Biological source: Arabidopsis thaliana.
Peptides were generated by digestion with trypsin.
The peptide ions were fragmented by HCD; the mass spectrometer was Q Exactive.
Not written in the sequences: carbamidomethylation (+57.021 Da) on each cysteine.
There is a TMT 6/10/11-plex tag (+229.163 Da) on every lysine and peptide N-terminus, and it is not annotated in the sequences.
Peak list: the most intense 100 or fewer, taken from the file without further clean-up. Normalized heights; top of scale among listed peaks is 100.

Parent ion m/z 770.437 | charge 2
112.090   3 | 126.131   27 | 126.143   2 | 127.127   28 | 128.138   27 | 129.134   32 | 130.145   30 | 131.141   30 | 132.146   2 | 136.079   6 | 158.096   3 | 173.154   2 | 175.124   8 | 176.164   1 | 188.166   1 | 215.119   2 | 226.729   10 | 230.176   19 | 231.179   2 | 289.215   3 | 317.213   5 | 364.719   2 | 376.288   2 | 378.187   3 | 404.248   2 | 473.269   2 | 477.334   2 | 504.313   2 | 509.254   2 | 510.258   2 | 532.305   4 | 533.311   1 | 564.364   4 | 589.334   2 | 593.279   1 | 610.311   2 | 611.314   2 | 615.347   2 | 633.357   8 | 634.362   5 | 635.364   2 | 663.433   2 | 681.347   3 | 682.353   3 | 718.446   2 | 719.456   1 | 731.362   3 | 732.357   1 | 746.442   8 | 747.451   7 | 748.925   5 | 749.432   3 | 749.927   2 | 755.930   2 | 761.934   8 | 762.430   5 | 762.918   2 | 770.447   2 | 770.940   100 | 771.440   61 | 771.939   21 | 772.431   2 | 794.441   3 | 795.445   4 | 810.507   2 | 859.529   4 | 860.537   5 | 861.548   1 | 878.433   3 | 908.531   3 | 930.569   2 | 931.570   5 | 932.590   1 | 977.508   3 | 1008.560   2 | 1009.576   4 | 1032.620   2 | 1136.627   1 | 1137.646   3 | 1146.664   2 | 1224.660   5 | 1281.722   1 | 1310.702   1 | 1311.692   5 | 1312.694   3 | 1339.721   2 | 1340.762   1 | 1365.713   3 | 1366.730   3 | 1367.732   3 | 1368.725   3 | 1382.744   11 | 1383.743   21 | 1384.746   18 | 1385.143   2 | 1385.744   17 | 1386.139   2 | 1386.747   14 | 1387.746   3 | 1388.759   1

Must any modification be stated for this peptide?
No modifications to list.

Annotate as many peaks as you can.
y1 = 175.124, y5 = 509.254, y6 = 610.311, y7 = 681.347, y8 = 794.441, y10 = 1008.560, y11 = 1136.627, b1 = 317.213, b2 = 404.248, b3 = 532.305, b4 = 633.357, b5 = 746.442, b6 = 859.529, b7 = 930.569, y1-NH3 = 158.096, y2-NH3 = 215.119, y3-NH3 = 378.187, y6-NH3 = 593.279, b4-H2O = 615.347, a1 = 289.215, a3 = 504.313, a5 = 718.446, p-NH3++ = 761.934, p++ = 770.447, imm. R-NH3 = 112.090, imm. Y = 136.079, whole tag = 230.176, reporter ion = 126.131, reporter ion = 127.127, reporter ion = 128.138, reporter ion = 129.134, reporter ion = 130.145, reporter ion = 131.141, reporter ion isotope = 132.146, whole tag isotope = 231.179, b3 isotope = 533.311, y6 isotope = 611.314, b4 isotope = 634.362, b4 2nd isotope = 635.364, y7 isotope = 682.353, a5 isotope = 719.456, b5 isotope = 747.451, p-NH3++ isotope = 762.430, y8 isotope = 795.445, b6 isotope = 860.537, b6 2nd isotope = 861.548

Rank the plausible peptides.
- SSQTILATGGYGR | very strong, 99%

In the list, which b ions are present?
b1, b2, b3, b4, b5, b6 and b7.